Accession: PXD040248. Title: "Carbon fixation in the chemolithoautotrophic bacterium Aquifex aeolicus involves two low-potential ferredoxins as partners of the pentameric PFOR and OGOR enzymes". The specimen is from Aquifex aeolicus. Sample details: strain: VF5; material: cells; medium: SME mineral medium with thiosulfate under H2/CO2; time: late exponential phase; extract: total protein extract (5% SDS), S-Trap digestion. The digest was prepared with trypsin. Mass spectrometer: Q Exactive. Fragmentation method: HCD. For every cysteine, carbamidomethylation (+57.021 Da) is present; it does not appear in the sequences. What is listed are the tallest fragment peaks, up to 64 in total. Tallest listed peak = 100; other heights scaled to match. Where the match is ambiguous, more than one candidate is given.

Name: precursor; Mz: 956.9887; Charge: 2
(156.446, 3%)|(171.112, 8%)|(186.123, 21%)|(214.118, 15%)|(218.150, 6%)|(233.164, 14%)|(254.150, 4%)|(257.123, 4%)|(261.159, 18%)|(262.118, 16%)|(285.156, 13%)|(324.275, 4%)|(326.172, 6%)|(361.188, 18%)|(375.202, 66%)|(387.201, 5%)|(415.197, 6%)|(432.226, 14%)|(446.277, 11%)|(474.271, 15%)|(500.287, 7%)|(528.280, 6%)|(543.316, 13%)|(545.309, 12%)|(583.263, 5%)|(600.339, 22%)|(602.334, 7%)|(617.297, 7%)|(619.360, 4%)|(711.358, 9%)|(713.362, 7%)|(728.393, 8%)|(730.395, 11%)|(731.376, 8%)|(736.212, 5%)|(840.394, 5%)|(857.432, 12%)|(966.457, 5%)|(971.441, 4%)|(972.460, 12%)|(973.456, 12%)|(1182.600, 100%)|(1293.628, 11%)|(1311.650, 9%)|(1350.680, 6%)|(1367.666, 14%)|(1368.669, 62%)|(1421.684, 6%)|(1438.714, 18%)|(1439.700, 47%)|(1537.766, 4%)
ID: IFNVAGQ(+0.98)PIDEQGPVEAK (0.98)
Mods: deamidation on Q7 | Protein's organism: Aquifex aeolicus
Assigned peaks:
171.112 → int(VA)
186.123 → int(NV-CO)
214.118 → int(NV)
218.150 → y2
233.164 → a2
254.150 → int(GPV)
261.159 → b2
262.118 → int(FN)
285.156 → int(NVA)
326.172 → int(PID)
361.188 → int(FNV)
375.202 → b3
432.226 → int(FNVA)
446.277 → a4
474.271 → b4
528.280 → b5-NH3
543.316 → y5
545.309 → b5
600.339 → y6
602.334 → b6
711.358 → y7-NH3
713.362 → b7-H2O
728.393 → y7
731.376 → b7
857.432 → y8
972.460 → y9
973.456 → y9 isotope
1182.600 → y11
1293.628 → y12-H2O
1311.650 → y12
1368.669 → y13
1421.684 → y14-H2O
1439.700 → y14